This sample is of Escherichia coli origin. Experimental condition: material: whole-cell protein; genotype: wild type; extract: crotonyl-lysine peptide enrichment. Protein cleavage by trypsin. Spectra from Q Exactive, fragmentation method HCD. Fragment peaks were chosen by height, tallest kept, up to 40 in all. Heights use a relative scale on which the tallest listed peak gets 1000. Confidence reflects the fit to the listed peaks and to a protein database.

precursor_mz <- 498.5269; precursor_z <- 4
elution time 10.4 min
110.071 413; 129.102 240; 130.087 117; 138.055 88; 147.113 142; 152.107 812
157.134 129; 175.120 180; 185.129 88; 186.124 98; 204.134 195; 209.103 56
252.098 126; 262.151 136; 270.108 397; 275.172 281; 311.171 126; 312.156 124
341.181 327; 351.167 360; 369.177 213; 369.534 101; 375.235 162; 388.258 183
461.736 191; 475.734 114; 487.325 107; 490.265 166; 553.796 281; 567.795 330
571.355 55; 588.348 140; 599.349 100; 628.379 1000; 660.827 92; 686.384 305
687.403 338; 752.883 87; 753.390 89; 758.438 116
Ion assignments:
mz,ion
147.113,y1
204.134,y2
275.172,y3
388.258,y4
487.325,y5
687.403,y7
758.438,y8
185.129,b2
567.795,b10^2+
752.883,b14^2+
129.102,y1-H2O
130.087,y1-NH3
186.124,y2-H2O
599.349,y6-NH3
490.265,b9-H2O^2+
157.134,a2
110.071,immonium H
753.390,b14^2+ M+1
Match: LAHK(cr)GVHEGHVAAEVIAGK
Reliability: good
Calculated monoisotopic mass: 1990.0748 Da | From protein: Dihydrolipoyl dehydrogenase (lpdA, P0A9P2) | Residues: 320-338 | Cleavage: one end was not made by the enzyme | Residues whose order the peaks leave open: L1-A2, H3-H10, A13-E14